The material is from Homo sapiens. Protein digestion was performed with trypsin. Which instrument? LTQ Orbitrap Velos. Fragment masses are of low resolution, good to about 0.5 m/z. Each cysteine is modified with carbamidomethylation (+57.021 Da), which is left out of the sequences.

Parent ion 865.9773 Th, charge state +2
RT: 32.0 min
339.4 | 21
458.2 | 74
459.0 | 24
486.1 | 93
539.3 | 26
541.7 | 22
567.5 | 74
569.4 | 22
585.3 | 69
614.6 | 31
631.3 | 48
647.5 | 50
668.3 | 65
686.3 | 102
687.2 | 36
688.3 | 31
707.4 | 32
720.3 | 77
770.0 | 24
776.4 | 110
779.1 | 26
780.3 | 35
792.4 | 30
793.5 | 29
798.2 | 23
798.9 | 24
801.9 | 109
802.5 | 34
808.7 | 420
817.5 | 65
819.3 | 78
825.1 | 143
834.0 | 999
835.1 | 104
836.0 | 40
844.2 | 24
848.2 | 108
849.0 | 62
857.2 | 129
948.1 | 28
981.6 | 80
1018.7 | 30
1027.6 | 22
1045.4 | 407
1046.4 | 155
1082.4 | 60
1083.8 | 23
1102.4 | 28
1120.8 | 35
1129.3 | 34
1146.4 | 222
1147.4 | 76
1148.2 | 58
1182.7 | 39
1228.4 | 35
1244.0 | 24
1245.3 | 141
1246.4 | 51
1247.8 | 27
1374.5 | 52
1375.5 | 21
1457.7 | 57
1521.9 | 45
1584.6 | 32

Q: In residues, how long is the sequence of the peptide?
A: The peptide is 15 residues long.

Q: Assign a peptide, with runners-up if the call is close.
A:
#1 DLKEVTPEGLQM[Oxidation]VKK (confidence 99%)

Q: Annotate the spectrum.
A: 458.2 a4; 486.1 b4; 585.3 b5; 631.3 y5-H2O; 668.3 b6-H2O; 686.3 b6; 687.2 b6 iso1; 808.7 y14 2+; 819.3 y7; 1027.6 y9-H2O; 1045.4 y9; 1046.4 y9 iso1; 1082.4 b10; 1146.4 y10; 1147.4 y10 iso1; 1245.3 y11; 1246.4 y11 iso1; 1374.5 y12; 1375.5 y12 iso1; 1584.6 b14

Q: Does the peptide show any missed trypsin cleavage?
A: 2 (after K3 and K14).